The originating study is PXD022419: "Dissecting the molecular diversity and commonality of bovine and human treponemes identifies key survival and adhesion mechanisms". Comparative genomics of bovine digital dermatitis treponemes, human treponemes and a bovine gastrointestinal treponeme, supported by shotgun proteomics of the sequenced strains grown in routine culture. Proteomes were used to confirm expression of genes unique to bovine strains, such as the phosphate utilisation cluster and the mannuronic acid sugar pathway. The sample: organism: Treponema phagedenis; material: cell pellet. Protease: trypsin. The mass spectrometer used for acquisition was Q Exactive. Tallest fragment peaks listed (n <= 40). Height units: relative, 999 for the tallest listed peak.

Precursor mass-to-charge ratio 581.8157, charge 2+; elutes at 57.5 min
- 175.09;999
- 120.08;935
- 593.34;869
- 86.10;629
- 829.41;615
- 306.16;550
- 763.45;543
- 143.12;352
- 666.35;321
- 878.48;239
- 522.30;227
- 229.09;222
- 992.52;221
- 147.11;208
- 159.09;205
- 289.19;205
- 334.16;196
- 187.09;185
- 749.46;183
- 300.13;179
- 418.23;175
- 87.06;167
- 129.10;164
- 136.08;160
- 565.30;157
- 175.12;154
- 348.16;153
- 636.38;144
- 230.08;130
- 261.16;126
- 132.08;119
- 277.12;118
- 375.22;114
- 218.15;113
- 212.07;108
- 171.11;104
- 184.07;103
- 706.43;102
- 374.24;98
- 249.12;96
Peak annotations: 593.34 y5+ | 86.10 imm. L/I | 763.45 y7+ | 143.12 a2+ | 878.48 y8+ | 522.30 y4+ | 992.52 y9+ | 87.06 imm. N | 136.08 imm. Y | 175.12 y1+ | 171.11 b2+ | 706.43 y6+
Likeliest peptide: GLNDGIAAYLR [0.99]
Modified residues: none; Formula: C51H83N15O16; Calculated monoisotopic mass: 1161.6142 Da; Precursor error: +2.3 ppm; Matched intensity: 35%; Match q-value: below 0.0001; Observed mass: 1161.617 Da; Order not shown by the fragments: G1-L2, A8-L10